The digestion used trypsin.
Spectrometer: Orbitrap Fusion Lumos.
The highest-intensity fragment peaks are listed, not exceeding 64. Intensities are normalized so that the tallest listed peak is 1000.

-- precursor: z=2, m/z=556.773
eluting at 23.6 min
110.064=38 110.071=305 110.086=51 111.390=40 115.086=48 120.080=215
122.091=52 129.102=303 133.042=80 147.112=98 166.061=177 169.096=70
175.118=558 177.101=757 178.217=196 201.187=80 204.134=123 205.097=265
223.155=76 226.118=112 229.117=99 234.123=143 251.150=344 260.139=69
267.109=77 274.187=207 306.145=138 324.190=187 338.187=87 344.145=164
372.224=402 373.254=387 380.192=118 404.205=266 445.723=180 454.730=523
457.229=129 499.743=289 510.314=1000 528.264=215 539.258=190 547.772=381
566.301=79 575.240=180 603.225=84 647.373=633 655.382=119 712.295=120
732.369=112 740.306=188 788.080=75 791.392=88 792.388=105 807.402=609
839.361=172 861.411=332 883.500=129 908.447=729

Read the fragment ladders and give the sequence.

Precursor m/z = 556.773, charge = 2+, neutral mass = 1111.531 Da.

y series, C-terminal end first, starting from the mass of water plus a proton (19.018):
y1 175.118: +156.100 = R
y2 274.187: +99.069 = V
y3 373.254: +99.067 = V
y4 510.314: +137.060 = H
y5 647.373: +137.059 = H
y6 807.402: +160.029 = C(+57.02)
y7 908.447: +101.045 = T
What remains between the final y ion and the whole peptide (MH+)? 204.09 = possibly F + G

Series: b; read from: N-terminus; start: a proton (1.007):
b2 205.097: +204.090 = possibly F + G
b3 306.145: +101.048 = T
b? 839.361: +533.216 = a stretch of undetermined residues
End of the b ladder to MH+ - H2O: 255.17 = possibly R + V

Result: (204.090 Da)TC[+57.0215]HHVVR, incomplete where a mass is shown.

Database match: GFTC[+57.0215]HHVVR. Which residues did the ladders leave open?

GF accounts for the 204.090 gap (calc. 204.090).
Total: 1111.535 Da calculated, 1111.531 Da from the precursor.

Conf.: 99%
Peak identities: y(1) (175.118) | y(2) (274.187) | y(3) (373.254) | y(4) (510.314) | y(5) (647.373) | y(5)++ (324.190) | y(6) (807.402) | y(6)++ (404.205) | y(7) (908.447) | y(7)++ (454.730) | y(8)++ (528.264) | b(2) (205.097) | b(3) (306.145) | b(7) (839.361) | y(7)-H2O++ (445.723) | a(2) (177.101) | precursor-H2O++ (547.772) | imm H (110.071) | imm F (120.080) | imm C(cam) (133.042)